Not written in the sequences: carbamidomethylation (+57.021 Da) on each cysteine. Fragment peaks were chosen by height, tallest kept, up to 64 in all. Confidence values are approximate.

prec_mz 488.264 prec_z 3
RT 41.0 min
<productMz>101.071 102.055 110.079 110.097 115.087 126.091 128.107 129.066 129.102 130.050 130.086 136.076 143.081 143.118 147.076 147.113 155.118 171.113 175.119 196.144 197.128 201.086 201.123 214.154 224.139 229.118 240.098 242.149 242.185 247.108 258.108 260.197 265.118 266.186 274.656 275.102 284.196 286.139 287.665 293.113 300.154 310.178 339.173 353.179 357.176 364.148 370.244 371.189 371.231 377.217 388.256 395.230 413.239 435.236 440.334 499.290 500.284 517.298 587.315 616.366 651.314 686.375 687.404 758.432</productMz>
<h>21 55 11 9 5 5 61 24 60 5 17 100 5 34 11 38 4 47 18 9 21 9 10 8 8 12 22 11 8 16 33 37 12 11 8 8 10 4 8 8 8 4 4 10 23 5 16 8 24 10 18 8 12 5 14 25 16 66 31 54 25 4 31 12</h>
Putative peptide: [+42.0106]-LKEYEAAVEQLK [moderate] / LK[+42.0106]EYEAAVEQLK [very weak]
Annotated peaks (best match):
imm Y: 136.08
y(4): 517.30
a(1): 128.11
y(1)-H2O: 129.10
imm E: 102.06
y(5): 616.37
int. AV: 171.11
y(1): 147.11
y(2): 260.20
int. AV-CO: 143.12
int. EQ: 258.11
y(6): 687.40
y(4)-H2O: 499.29
y(3)-NH3: 371.23
int. VEQ: 357.18
int. EQ-H2O: 240.10
imm Q: 101.07
y(3): 388.26
y(1)-NH3: 130.09
y(3)-H2O: 370.24
y(7): 758.43
int. EY-CO: 265.12
int. VE: 229.12
b(3): 413.24
b(2)-H2O: 266.19
int. QL: 242.15
int. VE-CO: 201.12
b(5)^2: 353.18
b(2): 284.20
int. EA: 201.09
int. EY-H2O: 275.10
int. QL-CO: 214.15
int. AVE: 300.15
y(2)-H2O: 242.19
int. EY: 293.11
b(3)-H2O: 395.23
int. AA-CO: 115.09
int. YEA: 364.15
y(8)-H2O^2: 435.24
int. AA: 143.08

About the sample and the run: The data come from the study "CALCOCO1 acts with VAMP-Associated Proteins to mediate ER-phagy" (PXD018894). The biological source of the sample is Homo sapiens. The sample: strain: Flp-In T-REx HEK293; material: cell lysate; genotype: stable expression of EGFP-CALCOCO1; treatment: bait: EGFP-CALCOCO1; extract: GFP immunoprecipitate. Digestion of the proteins employed trypsin. Precursors were fragmented using HCD; instrument: Q Exactive.